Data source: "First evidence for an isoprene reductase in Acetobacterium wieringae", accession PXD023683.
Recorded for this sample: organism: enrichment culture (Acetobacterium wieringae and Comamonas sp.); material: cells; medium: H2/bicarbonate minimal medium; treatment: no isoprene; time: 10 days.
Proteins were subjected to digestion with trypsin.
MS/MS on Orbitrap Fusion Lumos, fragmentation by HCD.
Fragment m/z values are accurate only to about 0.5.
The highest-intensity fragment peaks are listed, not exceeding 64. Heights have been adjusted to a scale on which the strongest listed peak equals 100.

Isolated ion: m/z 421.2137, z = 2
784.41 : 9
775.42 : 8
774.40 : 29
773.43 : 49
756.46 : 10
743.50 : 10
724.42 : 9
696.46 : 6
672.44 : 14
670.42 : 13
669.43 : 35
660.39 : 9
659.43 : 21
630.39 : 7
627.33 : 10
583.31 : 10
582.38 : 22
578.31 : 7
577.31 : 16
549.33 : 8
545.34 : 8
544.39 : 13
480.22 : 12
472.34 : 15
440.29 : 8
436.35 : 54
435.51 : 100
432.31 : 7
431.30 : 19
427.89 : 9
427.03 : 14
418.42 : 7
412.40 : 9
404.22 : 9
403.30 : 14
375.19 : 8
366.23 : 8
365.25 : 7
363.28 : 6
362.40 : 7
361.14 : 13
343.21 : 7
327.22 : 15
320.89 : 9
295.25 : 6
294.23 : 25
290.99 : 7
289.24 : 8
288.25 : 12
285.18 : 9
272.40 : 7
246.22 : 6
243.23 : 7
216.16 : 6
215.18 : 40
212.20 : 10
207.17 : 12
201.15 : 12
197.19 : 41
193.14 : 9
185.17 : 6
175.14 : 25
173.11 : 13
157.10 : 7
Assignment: GDSFFLR
Reliability: secure
Calculated mass: 840.4130 Da | Precursor mass error: -0.2 ppm | Explained intensity: 27% | Cleavages seen: 6 of 6 | Observed mass: 840.413 Da
Fragment ions:
157.10: y(1)-H2O
173.11: b(2)
175.14: y(1)
288.25: y(2)
412.40: precursor-H2O++
435.51: y(3)
582.38: y(4)
583.31: y(4) isotope
669.43: y(5)
670.42: y(5) isotope
784.41: y(6)